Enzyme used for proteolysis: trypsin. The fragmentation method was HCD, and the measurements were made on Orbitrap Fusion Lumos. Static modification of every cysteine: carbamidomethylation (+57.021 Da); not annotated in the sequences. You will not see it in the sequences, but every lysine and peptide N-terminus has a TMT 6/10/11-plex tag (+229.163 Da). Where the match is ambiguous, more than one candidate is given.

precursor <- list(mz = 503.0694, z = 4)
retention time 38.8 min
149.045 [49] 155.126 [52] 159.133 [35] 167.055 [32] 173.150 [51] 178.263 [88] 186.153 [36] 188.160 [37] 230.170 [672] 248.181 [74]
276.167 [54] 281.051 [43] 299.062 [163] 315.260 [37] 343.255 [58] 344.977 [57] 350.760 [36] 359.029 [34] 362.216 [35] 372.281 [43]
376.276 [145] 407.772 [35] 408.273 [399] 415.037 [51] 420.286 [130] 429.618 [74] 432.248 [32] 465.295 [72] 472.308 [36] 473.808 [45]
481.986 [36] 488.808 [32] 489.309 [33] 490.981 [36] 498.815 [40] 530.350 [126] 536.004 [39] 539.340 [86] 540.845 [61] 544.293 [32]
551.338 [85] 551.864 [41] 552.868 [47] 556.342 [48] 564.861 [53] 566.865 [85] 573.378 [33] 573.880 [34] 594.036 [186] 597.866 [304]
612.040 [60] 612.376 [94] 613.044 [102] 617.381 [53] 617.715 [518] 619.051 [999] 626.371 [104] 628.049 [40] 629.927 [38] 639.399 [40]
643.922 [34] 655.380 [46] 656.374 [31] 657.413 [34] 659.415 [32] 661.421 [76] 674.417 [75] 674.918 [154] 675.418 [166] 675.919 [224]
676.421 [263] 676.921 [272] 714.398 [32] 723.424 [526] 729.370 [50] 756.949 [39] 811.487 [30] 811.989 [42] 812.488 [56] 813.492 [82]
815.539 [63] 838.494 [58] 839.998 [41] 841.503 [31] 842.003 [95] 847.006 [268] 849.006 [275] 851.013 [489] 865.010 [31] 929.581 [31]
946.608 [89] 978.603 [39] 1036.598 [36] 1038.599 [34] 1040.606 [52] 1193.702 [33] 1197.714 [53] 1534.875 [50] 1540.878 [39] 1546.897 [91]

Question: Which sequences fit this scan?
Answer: LKDNKPSYK (high)

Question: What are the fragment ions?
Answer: 376.276 is y1+, 539.340 is y2+, 626.371 is y3+, 723.424 is y4+, 362.216 is y4++, 540.845 is y5++, 597.866 is y6++, 655.380 is y7++, 556.342 is y8+++, 343.255 is b1+, 350.760 is b2++, 815.539 is b3+, 408.273 is b3++, 929.581 is b4+, 465.295 is b4++, 643.922 is b5++, 429.618 is b5+++, 490.981 is b7+++, 315.260 is a1+, 498.815 is parent-NH3++++, 230.170 is tag ion